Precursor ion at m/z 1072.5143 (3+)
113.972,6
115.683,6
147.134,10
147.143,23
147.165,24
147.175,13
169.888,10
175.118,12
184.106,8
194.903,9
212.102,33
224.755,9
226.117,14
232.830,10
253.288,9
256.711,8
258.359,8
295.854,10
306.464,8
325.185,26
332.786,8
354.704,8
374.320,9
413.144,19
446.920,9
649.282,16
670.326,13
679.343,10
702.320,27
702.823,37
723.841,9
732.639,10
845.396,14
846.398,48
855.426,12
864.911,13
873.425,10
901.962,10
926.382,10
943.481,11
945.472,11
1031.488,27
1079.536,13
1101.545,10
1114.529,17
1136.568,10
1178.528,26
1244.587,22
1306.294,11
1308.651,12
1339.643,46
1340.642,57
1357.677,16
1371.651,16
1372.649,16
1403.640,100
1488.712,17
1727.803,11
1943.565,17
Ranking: {"IAATMENAQKGEIMPNIPQM[Oxidation]SAFW[Dioxidation]YAVR": "35%"}
Measured neutral mass: 3214.521 Da
Fragment ions: [(175.118, "y1"), (325.185, "internal-PNI"), (670.326, "b13-H2O(2+)"), (679.343, "b13(2+)"), (702.320, "y11(2+)"), (702.823, "y11(2+) M+1"), (873.425, "y6"), (1031.488, "y8"), (1114.529, "y9-CH4SO"), (1178.528, "y9"), (1244.587, "b12"), (1339.643, "b13-H2O"), (1340.642, "b13-NH3"), (1357.677, "b13"), (1403.640, "y11"), (1488.712, "b14"), (1727.803, "y14")]

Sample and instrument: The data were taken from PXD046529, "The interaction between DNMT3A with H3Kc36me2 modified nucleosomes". Sample origin: Homo sapiens. Cross-linking mass spectrometry of recombinant DNMT3A1 (residues 1-427) bound to H3Kc36me2-modified nucleosomes, to map the interfaces between the methyltransferase and the nucleosome. All runs come from one cross-linked complex and are repeat injections or replicates, with no condition groups. Recorded for this sample: material: recombinant DNMT3A1 (1-427) in complex with H3Kc36me2 nucleosomes; treatment: EDC/sulfo-NHS cross-linking; extract: gel bands above DNMT3A1 1-427, tryptic digest. Digestion enzyme: trypsin. Mass spectrometer used: Orbitrap Fusion Lumos.